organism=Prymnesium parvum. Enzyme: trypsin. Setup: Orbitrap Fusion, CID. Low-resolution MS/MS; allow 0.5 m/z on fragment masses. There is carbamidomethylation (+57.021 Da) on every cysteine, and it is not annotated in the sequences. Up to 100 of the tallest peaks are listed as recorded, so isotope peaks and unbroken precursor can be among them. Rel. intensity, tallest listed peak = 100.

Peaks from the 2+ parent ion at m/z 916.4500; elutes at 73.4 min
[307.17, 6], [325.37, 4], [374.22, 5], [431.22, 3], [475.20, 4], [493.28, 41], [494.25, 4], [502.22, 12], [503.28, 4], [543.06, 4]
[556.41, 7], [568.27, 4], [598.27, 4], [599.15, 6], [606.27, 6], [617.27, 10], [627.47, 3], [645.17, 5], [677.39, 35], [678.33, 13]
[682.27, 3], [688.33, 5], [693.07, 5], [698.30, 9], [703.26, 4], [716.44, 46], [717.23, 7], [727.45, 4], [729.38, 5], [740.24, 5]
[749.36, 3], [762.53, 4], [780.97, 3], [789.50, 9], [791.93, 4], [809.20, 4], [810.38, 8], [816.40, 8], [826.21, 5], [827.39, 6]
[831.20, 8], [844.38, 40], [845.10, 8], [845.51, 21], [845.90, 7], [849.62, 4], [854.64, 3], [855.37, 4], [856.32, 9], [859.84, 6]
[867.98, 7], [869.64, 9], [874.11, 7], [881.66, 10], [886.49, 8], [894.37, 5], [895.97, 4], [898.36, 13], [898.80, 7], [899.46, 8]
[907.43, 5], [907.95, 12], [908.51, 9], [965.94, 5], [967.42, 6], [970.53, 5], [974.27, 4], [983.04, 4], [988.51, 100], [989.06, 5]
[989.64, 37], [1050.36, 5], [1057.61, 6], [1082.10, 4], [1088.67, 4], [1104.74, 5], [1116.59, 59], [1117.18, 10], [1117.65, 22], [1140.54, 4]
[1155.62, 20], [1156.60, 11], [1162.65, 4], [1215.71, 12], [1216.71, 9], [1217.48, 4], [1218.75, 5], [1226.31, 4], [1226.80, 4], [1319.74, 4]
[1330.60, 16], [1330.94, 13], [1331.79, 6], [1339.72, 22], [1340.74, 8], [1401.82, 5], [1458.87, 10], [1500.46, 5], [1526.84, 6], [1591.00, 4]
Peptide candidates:
  AAACGADVQPTIAISVCK 0.99
Mods: only the fixed ones | Calculated monoisotopic mass: 1830.8968 Da | Error: -6.2 ppm | Matched intensity: 53% | Bonds covered: 10 of 17 | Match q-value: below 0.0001 | Protein's organism: Prymnesium parvum
Interpreted peaks: 307.17 y2; 374.22 b4; 431.22 b5; 475.20 y4-H2O; 493.28 y4; 494.25 y4 isotope; 502.22 b6; 503.28 b6 isotope; 606.27 y5; 617.27 b7; 677.39 y6; 678.33 y6 isotope; 688.33 a8; 698.30 b8-H2O; 716.44 b8; 816.40 a9; 827.39 b9-NH3; 844.38 b9; 970.53 y9-H2O; 988.51 y9; 1116.59 y10; 1155.62 b12; 1156.60 b12 isotope; 1215.71 y11; 1216.71 y11 isotope; 1330.60 y12; 1339.72 b14; 1340.74 b14 isotope; 1401.82 y13; 1458.87 y14